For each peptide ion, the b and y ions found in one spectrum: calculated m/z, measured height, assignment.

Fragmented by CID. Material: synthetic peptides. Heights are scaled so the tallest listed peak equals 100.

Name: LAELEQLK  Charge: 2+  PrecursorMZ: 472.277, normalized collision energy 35
147.113	6	y1
185.128	37	b2
260.197	9	y2
314.171	16	b3
315.695	1	y5^2
380.216	7	y6^2
388.255	10	y3
415.735	9	y7^2
427.255	14	b4
517.298	26	y4
556.298	6	b5
630.382	34	y5
684.356	4	b6
759.425	100	y6
797.440	9	b7
830.462	17	y7

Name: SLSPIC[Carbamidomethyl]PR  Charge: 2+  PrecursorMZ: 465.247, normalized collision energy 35
175.119	15	y1
201.123	28	b2
272.172	7	y2
273.147	1	y4^2
288.155	31	b3
321.673	36	y5^2
365.189	100	y6^2
385.208	4	b4
421.731	5	y7^2
432.202	29	y3
498.292	19	b5
545.286	3	y4
642.339	58	y5
658.323	4	b6
729.371	68	y6
755.376	16	b7

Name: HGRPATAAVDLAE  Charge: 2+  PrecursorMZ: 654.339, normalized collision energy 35
219.098	2	y2
332.182	2	y3
351.189	2	b3
381.704	5	b8^2
431.238	7	b9^2
447.209	2	y4
488.752	88	b10^2
519.279	2	b5
545.294	73	b11^2
580.812	100	b12^2
617.314	1	y6
620.326	1	b6
691.363	3	b7
762.401	6	b8
861.469	12	b9
957.489	2	y10
976.496	12	b10
1089.580	4	b11
1170.611	2	y12

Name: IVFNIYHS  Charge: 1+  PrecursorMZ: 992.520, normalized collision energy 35
406.172	13	y3
474.271	12	b4
519.256	5	y4
587.355	17	b5
633.299	11	y5
750.419	22	b6
780.367	28	y6
879.436	2	y7
887.477	100	b7

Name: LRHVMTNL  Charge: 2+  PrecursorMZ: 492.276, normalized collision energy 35
246.145	6	y2
253.664	1	b4^2
270.192	5	b2
319.184	1	b5^2
347.193	12	y3
369.708	7	b6^2
407.251	14	b3
426.729	100	b7^2
435.734	25	y7^2
478.233	15	y4
506.320	18	b4
637.360	25	b5
714.360	7	y6
738.408	13	b6
852.451	4	b7
870.461	3	y7